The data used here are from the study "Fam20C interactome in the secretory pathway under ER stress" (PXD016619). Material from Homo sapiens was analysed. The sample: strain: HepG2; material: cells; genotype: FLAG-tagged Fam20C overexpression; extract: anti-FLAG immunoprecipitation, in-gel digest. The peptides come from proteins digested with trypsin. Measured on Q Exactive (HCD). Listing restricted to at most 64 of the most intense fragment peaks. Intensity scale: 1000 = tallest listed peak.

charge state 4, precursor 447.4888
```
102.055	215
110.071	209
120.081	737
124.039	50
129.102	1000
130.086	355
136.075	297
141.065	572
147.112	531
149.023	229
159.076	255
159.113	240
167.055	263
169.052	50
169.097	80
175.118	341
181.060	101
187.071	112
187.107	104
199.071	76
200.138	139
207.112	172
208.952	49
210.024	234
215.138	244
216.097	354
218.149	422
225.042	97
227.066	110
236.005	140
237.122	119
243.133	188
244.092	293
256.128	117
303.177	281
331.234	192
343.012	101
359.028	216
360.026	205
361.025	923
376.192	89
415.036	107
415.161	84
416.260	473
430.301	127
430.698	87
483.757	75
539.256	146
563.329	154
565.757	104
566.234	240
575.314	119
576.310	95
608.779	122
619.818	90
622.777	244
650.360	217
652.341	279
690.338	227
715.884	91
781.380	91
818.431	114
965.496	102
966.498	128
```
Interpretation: (+57.02)-LGETYKDHENIVIAK [uncertain]; alternatively LGE(+57.02)TYKDHENIVIAK [outside chance]
Localization is not certain.
Matched peaks under the best match: 102.055 -> Imm-E | 110.071 -> Imm-H | 129.102 -> y1-H2O | 130.086 -> y1-NH3 | 136.075 -> Imm-Y | 147.112 -> y1 | 200.138 -> a2 | 218.149 -> y2 | 331.234 -> y3 | 430.301 -> y4 | 565.757 -> b9++ | 575.314 -> y10-NH3++ | 622.777 -> b10++ | 715.884 -> y12++